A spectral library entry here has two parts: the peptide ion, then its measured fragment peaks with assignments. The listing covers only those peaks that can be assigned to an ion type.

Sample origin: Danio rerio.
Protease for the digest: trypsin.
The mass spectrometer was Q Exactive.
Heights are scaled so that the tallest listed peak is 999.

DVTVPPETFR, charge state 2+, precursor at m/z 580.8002
  Masse 84.045, Int. 59 (immonium E-H2O)
  Masse 102.055, Int. 62 (immonium E)
  Masse 120.081, Int. 336 (immonium F)
  Masse 173.128, Int. 99 (internal-VT-CO)
  Masse 175.119, Int. 98 (y1)
  Masse 183.112, Int. 41 (internal-VT-H2O)
  Masse 187.107, Int. 399 (a2)
  Masse 197.128, Int. 55 (internal-VP)
  Masse 201.123, Int. 82 (internal-VT)
  Masse 215.102, Int. 237 (b2)
  Masse 298.139, Int. 587 (b3-H2O)
  Masse 316.149, Int. 192 (b3)
  Masse 325.167, Int. 56 (y5 2+)
  Masse 373.694, Int. 326 (y6 2+)
  Masse 397.207, Int. 107 (b4-H2O)
  Masse 423.236, Int. 46 (y3)
  Masse 552.279, Int. 36 (y4)
  Masse 649.328, Int. 135 (y5)
  Masse 728.366, Int. 30 (y6-H2O)
  Masse 729.352, Int. 72 (y6-NH3)
  Masse 746.380, Int. 999 (y6)
  Masse 845.453, Int. 69 (y7)
  Masse 946.500, Int. 98 (y8)
Probability: 99%

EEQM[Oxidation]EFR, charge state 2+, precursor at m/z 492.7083
  Masse 84.045, Int. 999 (immonium E-H2O)
  Masse 101.071, Int. 680 (immonium Q)
  Masse 102.055, Int. 360 (a1)
  Masse 120.080, Int. 88 (immonium F)
  Masse 158.092, Int. 100 (y1-NH3)
  Masse 175.119, Int. 894 (y1)
  Masse 231.097, Int. 318 (a2)
  Masse 241.081, Int. 547 (b2-H2O)
  Masse 322.186, Int. 985 (y2)
  Masse 354.659, Int. 368 (y5-H2O 2+)
  Masse 369.140, Int. 425 (b3-H2O)
  Masse 433.219, Int. 276 (y3-H2O)
  Masse 451.229, Int. 803 (y3)
  Masse 516.175, Int. 87 (b4-H2O)
  Masse 534.266, Int. 410 (y4-CH4SO)
  Masse 598.264, Int. 385 (y4)
  Masse 662.325, Int. 359 (y5-CH4SO)
  Masse 709.296, Int. 142 (y5-NH3)
  Masse 726.323, Int. 178 (y5)
Probability: 99%

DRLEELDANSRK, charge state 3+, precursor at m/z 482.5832
  Masse 102.055, Int. 194 (immonium E)
  Masse 129.102, Int. 209 (y1-H2O)
  Masse 130.086, Int. 132 (y1-NH3)
  Masse 147.112, Int. 147 (y1)
  Masse 255.108, Int. 92 (b2-NH3)
  Masse 272.135, Int. 123 (b2)
  Masse 288.166, Int. 228 (y5 2+)
  Masse 345.679, Int. 100 (y6 2+)
  Masse 385.219, Int. 80 (b3)
  Masse 390.245, Int. 197 (y3)
  Masse 486.277, Int. 112 (y4-H2O)
  Masse 487.263, Int. 131 (y4-NH3)
  Masse 504.288, Int. 389 (y4)
  Masse 514.261, Int. 308 (b4)
  Masse 558.299, Int. 91 (y5-NH3)
  Masse 575.325, Int. 425 (y5)
  Masse 615.310, Int. 170 (a5)
  Masse 643.302, Int. 999 (b5)
  Masse 672.346, Int. 82 (y6-H2O)
  Masse 673.331, Int. 114 (y6-NH3)
  Masse 690.352, Int. 529 (y6)
  Masse 756.388, Int. 171 (b6)
  Masse 871.413, Int. 330 (b7)
Probability: 99%

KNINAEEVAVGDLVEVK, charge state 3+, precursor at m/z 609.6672
  Masse 129.102, Int. 219 (y1-H2O)
  Masse 130.086, Int. 112 (y1-NH3)
  Masse 147.113, Int. 219 (y1)
  Masse 246.181, Int. 233 (y2)
  Masse 286.139, Int. 154 (internal-GDL)
  Masse 357.212, Int. 251 (y3-H2O)
  Masse 375.223, Int. 186 (y3)
  Masse 385.206, Int. 155 (internal-VGDL)
  Masse 400.198, Int. 94 (b7 2+)
  Masse 474.291, Int. 143 (y4)
  Masse 541.310, Int. 134 (b5)
  Masse 587.375, Int. 174 (y5)
  Masse 670.350, Int. 204 (b6)
  Masse 702.400, Int. 168 (y6)
  Masse 759.422, Int. 999 (y7)
  Masse 782.367, Int. 121 (b7-NH3)
  Masse 799.392, Int. 914 (b7)
  Masse 858.491, Int. 346 (y8)
  Masse 898.460, Int. 345 (b8)
  Masse 929.529, Int. 270 (y9)
  Masse 969.498, Int. 357 (b9)
Probability: 99%

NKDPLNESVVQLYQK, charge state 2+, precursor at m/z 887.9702
  Masse 129.102, Int. 644 (y1-H2O)
  Masse 130.086, Int. 120 (y1-NH3)
  Masse 136.075, Int. 179 (immonium Y)
  Masse 147.112, Int. 174 (y1)
  Masse 183.149, Int. 114 (internal-PL-CO)
  Masse 211.143, Int. 66 (internal-PL)
  Masse 226.118, Int. 452 (b2-NH3)
  Masse 228.134, Int. 79 (internal-LN)
  Masse 243.145, Int. 436 (b2)
  Masse 257.160, Int. 141 (y2-H2O)
  Masse 258.143, Int. 221 (y2-NH3)
  Masse 275.171, Int. 216 (y2)
  Masse 292.128, Int. 91 (internal-YQ)
  Masse 325.187, Int. 88 (internal-PLN)
  Masse 340.160, Int. 206 (b3-H2O)
  Masse 341.143, Int. 172 (b3-NH3)
  Masse 358.171, Int. 999 (b3)
  Masse 438.234, Int. 322 (y3)
  Masse 454.227, Int. 140 (internal-PLNE)
  Masse 551.321, Int. 179 (y4)
  Masse 568.310, Int. 73 (b5)
  Masse 640.332, Int. 87 (internal-PLNESV)
  Masse 662.350, Int. 127 (y5-NH3)
  Masse 679.377, Int. 279 (y5)
  Masse 709.391, Int. 125 (y12 2+)
  Masse 778.445, Int. 332 (y6)
  Masse 811.394, Int. 68 (b7)
  Masse 877.514, Int. 97 (y7)
  Masse 879.452, Int. 82 (precursor-NH3 2+)
  Masse 964.544, Int. 316 (y8)
  Masse 997.487, Int. 92 (b9)
  Masse 1093.592, Int. 205 (y9)
  Masse 1096.555, Int. 93 (b10)
  Masse 1190.599, Int. 63 (y10-NH3)
  Masse 1207.629, Int. 357 (y10)
  Masse 1224.614, Int. 67 (b11)
  Masse 1320.711, Int. 117 (y11)
  Masse 1337.701, Int. 82 (b12)
  Masse 1400.730, Int. 91 (y12-NH3)
  Masse 1417.765, Int. 979 (y12)
  Masse 1532.791, Int. 303 (y13)
Probability: 99%